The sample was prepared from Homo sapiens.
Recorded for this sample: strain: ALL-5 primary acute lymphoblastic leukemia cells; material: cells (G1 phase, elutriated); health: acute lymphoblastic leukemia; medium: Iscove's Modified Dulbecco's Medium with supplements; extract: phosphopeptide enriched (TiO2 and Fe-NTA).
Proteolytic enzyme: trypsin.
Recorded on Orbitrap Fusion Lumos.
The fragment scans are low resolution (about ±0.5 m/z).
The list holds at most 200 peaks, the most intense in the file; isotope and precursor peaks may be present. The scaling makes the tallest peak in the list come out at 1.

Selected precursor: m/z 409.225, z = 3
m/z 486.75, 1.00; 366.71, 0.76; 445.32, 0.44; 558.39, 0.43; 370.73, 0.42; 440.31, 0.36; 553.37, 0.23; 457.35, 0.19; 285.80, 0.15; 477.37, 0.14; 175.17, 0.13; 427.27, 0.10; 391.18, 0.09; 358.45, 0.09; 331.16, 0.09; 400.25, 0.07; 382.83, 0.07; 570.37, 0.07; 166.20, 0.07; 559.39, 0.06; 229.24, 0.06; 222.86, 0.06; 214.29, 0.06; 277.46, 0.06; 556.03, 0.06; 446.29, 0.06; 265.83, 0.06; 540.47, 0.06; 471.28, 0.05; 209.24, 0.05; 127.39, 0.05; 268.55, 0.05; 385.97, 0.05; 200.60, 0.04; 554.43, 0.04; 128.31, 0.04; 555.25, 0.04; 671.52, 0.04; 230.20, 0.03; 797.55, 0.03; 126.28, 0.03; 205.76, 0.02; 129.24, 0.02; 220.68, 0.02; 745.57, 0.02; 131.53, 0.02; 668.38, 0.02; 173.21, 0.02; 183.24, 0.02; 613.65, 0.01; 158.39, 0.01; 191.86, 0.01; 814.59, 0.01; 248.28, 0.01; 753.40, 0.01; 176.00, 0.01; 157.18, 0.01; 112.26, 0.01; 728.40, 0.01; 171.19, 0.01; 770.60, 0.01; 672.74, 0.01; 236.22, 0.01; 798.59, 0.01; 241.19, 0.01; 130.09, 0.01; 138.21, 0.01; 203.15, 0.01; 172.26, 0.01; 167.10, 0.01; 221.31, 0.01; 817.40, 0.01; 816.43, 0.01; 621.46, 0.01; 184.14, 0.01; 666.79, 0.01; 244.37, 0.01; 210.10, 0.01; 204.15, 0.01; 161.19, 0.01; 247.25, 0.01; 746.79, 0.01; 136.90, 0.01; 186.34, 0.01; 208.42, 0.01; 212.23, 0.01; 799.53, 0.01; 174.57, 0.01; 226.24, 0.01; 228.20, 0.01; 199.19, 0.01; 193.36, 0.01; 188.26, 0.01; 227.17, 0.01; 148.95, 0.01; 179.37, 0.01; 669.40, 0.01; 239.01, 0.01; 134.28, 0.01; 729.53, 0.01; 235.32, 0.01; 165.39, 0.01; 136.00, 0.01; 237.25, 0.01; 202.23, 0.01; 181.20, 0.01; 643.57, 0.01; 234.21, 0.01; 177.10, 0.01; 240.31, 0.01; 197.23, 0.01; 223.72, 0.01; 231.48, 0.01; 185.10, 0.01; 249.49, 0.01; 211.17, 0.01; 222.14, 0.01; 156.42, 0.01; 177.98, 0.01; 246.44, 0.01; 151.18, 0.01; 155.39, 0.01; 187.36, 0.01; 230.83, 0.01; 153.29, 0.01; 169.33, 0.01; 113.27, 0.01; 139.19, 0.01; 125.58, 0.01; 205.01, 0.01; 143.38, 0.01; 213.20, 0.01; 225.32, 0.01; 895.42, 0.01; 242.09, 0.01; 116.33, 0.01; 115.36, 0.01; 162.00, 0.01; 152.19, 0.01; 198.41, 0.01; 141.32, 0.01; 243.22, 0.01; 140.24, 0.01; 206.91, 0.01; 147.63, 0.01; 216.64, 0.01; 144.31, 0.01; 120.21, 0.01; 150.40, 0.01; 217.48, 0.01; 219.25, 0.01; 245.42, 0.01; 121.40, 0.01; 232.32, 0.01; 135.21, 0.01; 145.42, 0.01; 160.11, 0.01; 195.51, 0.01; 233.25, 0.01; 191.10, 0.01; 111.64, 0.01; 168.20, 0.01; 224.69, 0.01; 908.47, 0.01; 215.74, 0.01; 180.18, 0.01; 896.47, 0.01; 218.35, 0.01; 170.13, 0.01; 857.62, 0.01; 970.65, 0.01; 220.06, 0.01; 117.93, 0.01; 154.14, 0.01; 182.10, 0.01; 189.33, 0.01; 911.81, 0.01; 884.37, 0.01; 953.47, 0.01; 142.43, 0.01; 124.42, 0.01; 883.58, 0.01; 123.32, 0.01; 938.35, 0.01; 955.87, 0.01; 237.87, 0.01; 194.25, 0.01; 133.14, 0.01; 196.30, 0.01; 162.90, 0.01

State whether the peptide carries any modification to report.
Modified: yes (a TMT 6/10/11-plex tag on the N-terminus and phosphorylation on S6).

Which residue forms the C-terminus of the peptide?
Arginine (R).

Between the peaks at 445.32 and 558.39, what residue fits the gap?
With a residue mass of 113.08, leucine or isoleucine (L/I) matches the gap of 113.07.

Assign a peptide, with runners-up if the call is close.
[+229.1629]-QSLLGS[+79.9663]RR
Posterior probability: 99%

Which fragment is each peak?
445.32 b(2), 558.39 b(3), 457.35 y(4)-H3PO4, 285.80 y(5)-H3PO4 2+, 477.37 b(7)-H3PO4 2+, 175.17 y(1), 427.27 b(2)-H2O, 391.18 y(6) 2+, 358.45 b(1), 331.16 y(2), 400.25 y(3)-H3PO4, 570.37 y(5)-H3PO4, 166.20 y(2) 2+, 559.39 b(3) M+1, 229.24 y(4)-H3PO4 2+, 446.29 b(2) M+1, 540.47 b(3)-H2O, 385.97 y(7)-H3PO4 2+, 200.60 y(3)-H3PO4 2+, 671.52 b(4), 797.55 b(6)-H3PO4, 798.59 b(6)-H3PO4 M+1

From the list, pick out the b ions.
b1, b2, b3 and b4.

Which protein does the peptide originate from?
Rho guanine nucleotide exchange factor 2 (ARHGEF2, Q92974), residues 132 to 139.

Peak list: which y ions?
y1, y2 and y6.